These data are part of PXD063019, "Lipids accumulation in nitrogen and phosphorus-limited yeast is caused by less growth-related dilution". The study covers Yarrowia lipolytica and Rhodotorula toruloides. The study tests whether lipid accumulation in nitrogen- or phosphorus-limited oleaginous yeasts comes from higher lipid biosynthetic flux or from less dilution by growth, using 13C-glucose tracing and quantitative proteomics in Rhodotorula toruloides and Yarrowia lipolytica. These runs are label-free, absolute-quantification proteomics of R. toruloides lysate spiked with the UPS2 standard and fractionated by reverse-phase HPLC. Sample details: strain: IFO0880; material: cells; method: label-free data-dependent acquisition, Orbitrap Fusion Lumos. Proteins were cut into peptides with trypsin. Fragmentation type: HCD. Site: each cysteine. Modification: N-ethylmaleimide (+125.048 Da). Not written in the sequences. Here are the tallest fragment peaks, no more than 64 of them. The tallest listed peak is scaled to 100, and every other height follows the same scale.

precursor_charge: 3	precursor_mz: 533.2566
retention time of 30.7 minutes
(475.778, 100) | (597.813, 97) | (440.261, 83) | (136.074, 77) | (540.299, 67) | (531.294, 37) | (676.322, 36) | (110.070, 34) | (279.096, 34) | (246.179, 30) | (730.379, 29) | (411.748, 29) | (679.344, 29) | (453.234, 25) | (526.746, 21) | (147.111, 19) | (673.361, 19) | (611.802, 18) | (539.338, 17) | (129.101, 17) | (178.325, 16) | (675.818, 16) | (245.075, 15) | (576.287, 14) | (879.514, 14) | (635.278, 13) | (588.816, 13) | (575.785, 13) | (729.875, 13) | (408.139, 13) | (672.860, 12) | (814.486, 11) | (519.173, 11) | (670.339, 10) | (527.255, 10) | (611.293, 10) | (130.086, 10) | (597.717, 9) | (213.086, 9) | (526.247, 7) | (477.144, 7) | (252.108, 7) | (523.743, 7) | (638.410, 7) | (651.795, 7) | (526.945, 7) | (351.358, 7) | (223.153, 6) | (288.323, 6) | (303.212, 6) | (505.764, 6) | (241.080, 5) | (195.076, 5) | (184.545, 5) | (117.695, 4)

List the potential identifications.
[Gln->pyro-Glu]-QEYDEAGPSVVHRK - 99%

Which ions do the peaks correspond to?
110.070 = H immonium, 129.101 = y1-H2O, 130.086 = y1-NH3, 136.074 = Y immonium, 147.111 = y1, 213.086 = a2, 241.080 = b2, 245.075 = internal DE, 279.096 = internal YD, 303.212 = y2, 408.139 = internal EYD, 411.748 = y7++, 440.261 = y8++, 453.234 = y12+++, 475.778 = y9++, 519.173 = b4, 527.255 = precursor-H2O+++, 531.294 = y10-H2O++, 539.338 = y4, 540.299 = y10++, 588.816 = y11-H2O++, 597.813 = y11++, 638.410 = y5, 670.339 = y12-H2O++, 679.344 = y12++, 879.514 = y8